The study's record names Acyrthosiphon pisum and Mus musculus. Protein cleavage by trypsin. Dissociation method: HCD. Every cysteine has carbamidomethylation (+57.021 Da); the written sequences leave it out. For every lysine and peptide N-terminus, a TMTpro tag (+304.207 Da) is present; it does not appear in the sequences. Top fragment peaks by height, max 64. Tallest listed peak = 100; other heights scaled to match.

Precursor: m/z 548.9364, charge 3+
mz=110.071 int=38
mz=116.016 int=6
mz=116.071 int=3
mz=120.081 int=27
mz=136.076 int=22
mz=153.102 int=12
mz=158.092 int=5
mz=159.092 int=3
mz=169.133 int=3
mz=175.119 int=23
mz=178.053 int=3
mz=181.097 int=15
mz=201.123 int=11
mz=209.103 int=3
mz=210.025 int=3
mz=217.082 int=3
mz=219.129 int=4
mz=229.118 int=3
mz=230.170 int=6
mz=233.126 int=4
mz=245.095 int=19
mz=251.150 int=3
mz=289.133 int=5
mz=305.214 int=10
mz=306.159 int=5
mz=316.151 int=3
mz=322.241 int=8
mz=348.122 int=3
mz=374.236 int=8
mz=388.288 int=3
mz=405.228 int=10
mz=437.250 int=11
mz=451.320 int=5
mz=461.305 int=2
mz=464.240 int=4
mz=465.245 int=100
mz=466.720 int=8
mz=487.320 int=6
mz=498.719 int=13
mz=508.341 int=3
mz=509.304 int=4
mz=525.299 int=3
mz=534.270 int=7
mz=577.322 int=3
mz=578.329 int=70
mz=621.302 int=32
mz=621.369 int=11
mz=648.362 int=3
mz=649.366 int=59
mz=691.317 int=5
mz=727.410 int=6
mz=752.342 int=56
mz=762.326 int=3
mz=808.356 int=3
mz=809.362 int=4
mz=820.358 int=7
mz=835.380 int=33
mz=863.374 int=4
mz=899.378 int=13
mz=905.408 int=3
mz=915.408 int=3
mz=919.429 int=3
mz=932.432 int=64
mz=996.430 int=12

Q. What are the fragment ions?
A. {"y1-NH3": 158.09, "y1": 175.12, "internal EV-CO": 201.12, "internal SE": 217.08, "internal EV": 229.12, "internal PM[Oxidation]": 245.10, "y2-NH3": 289.13, "whole tag": 305.21, "y2": 306.16, "internal SEV": 316.15, "internal MSE": 348.12, "y3": 405.23, "a1": 437.25, "b1": 465.25, "y8-CH4SO^2+": 466.72, "y8^2+": 498.72, "y4": 534.27, "b2": 578.33, "y5": 621.30, "a3": 621.37, "b3": 649.37, "y6": 752.34, "y7-CH4SO": 835.38, "y7": 899.38, "y8-CH4SO": 932.43, "y8": 996.43}

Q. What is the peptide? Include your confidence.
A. CLAPM[Oxidation]MSEVMR (confidence 98%)
Further peaks fit a co-eluting peptide: GFAFVEYESHR (3+), giving b2 509.30, y5 691.32, b4 727.41, y6 820.36, y7 919.43